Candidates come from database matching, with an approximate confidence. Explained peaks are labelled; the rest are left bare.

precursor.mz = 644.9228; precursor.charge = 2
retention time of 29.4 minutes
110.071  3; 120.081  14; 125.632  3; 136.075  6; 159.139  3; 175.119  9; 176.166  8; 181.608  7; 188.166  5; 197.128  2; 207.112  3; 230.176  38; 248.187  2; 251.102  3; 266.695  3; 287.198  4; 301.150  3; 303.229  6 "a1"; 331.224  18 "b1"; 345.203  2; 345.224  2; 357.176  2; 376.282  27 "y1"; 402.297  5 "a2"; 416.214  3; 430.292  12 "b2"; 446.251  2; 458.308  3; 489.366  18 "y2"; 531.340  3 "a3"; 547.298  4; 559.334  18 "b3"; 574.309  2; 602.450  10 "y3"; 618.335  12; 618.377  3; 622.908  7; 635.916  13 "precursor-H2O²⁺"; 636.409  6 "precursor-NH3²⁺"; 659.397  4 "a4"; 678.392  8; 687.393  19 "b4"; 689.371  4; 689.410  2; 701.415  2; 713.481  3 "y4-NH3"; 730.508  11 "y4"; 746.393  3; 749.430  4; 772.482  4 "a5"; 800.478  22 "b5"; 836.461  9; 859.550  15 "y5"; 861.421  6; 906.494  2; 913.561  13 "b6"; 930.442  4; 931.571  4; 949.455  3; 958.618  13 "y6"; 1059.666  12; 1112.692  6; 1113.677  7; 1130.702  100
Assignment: (+229.16)-TVEQLLK(+229.16)
Probability correct: 0.99
Mods: a TMT 6/10/11-plex tag on the N-terminus and a TMT 6/10/11-plex tag on K7
Chemical formula: C53[13C]8H107N11[15N]2O16
Precursor error: +11.1 ppm
Intensity explained: 42%
Cleavages seen: 6 of 6
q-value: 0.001
From protein: NAD(P) transhydrogenase subunit alpha (pntA, P07001)
Protein's organism: Escherichia coli
Order taken from the database: none

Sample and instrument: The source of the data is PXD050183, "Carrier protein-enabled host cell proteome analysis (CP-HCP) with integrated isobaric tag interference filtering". Organism of origin: Escherichia coli. The sample: strain: DH5-alpha; material: cell lysate digest; medium: LB broth. The digesting enzyme was trypsin. Spectra from Orbitrap Fusion, fragmentation method HCD.